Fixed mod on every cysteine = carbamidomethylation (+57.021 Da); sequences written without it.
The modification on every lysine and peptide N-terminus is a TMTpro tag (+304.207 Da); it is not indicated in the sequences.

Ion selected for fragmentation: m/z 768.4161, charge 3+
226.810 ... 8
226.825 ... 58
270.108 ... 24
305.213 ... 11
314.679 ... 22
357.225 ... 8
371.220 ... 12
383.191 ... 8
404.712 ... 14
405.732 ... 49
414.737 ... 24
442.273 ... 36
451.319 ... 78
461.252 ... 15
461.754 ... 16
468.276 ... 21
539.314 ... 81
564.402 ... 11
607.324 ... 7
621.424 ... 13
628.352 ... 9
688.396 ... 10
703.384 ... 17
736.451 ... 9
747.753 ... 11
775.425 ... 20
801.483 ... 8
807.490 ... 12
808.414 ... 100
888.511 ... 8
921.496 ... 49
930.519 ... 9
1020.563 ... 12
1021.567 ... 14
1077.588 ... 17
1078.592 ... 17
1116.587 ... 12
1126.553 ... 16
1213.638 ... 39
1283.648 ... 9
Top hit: HWISVYPGEEISEALLR
Est. probability: 99%
Mods: only the fixed ones
Monoisotopic mass: 2302.2282 Da
Error: -0.8 ppm
Matched intensity: 27%
Bond coverage: 9 of 16
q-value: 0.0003
Neutral mass: 2302.226 Da
Residues whose order the peaks leave open: V5-Y6, G8-E9, S12-R17
Peak assignments:
| m/z | ion |
|---|---|
| 305.213 | intact tag |
| 314.679 | b2++ |
| 371.220 | b3++ |
| 405.732 | b4-H2O++ |
| 414.737 | b4++ |
| 442.273 | b1 |
| 607.324 | y11++ |
| 628.352 | b2 |
| 688.396 | y6 |
| 801.483 | y7 |
| 930.519 | y8 |
| 1116.587 | y10 |
| 1213.638 | y11 |

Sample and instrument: Enzyme used for proteolysis: trypsin. The data come from Orbitrap Fusion Lumos.